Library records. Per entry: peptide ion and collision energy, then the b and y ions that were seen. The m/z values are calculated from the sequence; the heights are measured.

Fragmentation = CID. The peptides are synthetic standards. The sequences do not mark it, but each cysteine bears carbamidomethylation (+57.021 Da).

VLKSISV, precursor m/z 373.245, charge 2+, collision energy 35
* 118.09 = 5.0 y1
* 205.12 = 10.0 y2
* 213.16 = 32.0 b2
* 214.65 = 3.0 b4 2+
* 314.71 = 4.0 b6 2+
* 323.71 = 1.0 y6 2+
* 341.25 = 5.0 b3
* 405.23 = 2.0 y4
* 533.33 = 100.0 y5
* 541.37 = 8.0 b5
* 628.40 = 19.0 b6
* 646.41 = 15.0 y6

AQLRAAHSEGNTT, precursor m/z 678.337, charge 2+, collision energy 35
* 313.19 = 2.0 b3
* 374.71 = 5.0 b7 2+
* 418.23 = 2.0 b8 2+
* 469.29 = 7.0 b4
* 482.75 = 15.0 b9 2+
* 511.26 = 11.0 b10 2+
* 521.22 = 4.0 y5
* 522.25 = 2.0 y10 2+
* 540.33 = 4.0 b5
* 568.28 = 100.0 b11 2+
* 578.79 = 6.0 y11 2+
* 608.25 = 17.0 y6
* 611.36 = 31.0 b6
* 618.81 = 99.0 b12 2+
* 642.82 = 4.0 y12 2+
* 745.31 = 18.0 y7
* 748.42 = 58.0 b7
* 816.35 = 4.0 y8
* 835.45 = 16.0 b8
* 887.39 = 5.0 y9
* 964.50 = 24.0 b9
* 1021.52 = 5.0 b10
* 1043.49 = 5.0 y10
* 1135.56 = 3.0 b11
* 1156.57 = 3.0 y11

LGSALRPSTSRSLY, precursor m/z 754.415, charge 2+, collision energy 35
* 295.17 = 1.1 y2
* 329.18 = 3.2 b4
* 442.27 = 3.2 b5
* 455.74 = 1.1 y8 2+
* 485.77 = 2.1 b10 2+
* 533.79 = 3.2 y9 2+
* 538.30 = 3.2 y4
* 563.82 = 27.4 b11 2+
* 590.33 = 5.3 y10 2+
* 598.37 = 40.0 b6
* 607.34 = 24.2 b12 2+
* 625.33 = 8.4 y5
* 663.88 = 20.0 b13 2+
* 669.36 = 4.2 y12 2+
* 695.42 = 1.1 b7
* 697.87 = 2.1 y13 2+
* 726.38 = 4.2 y6
* 782.45 = 2.1 b8
* 813.41 = 3.2 y7
* 883.50 = 5.3 b9
* 910.46 = 100.0 y8
* 970.53 = 5.3 b10
* 1066.56 = 1.1 y9
* 1179.65 = 3.2 y10

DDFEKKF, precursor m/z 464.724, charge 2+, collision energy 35
* 166.09 = 13.0 y1
* 231.06 = 10.0 b2
* 294.18 = 10.0 y2
* 318.14 = 15.0 b5 2+
* 349.70 = 100.0 y5 2+
* 378.13 = 10.0 b3
* 382.18 = 5.0 b6 2+
* 407.21 = 92.0 y6 2+
* 422.28 = 23.0 y3
* 507.17 = 12.0 b4
* 551.32 = 20.0 y4
* 635.27 = 4.0 b5
* 698.39 = 21.0 y5
* 763.36 = 23.0 b6

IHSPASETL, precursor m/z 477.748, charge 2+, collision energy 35
* 233.15 = 34.0 y2
* 251.15 = 6.0 b2
* 338.18 = 5.0 b3
* 362.19 = 8.0 y3
* 412.20 = 100.0 b8 2+
* 421.21 = 3.0 y8 2+
* 449.22 = 7.0 y4
* 506.27 = 12.0 b5
* 593.30 = 7.0 b6
* 617.31 = 4.0 y6
* 704.35 = 12.0 y7
* 722.35 = 48.0 b7
* 823.39 = 48.0 b8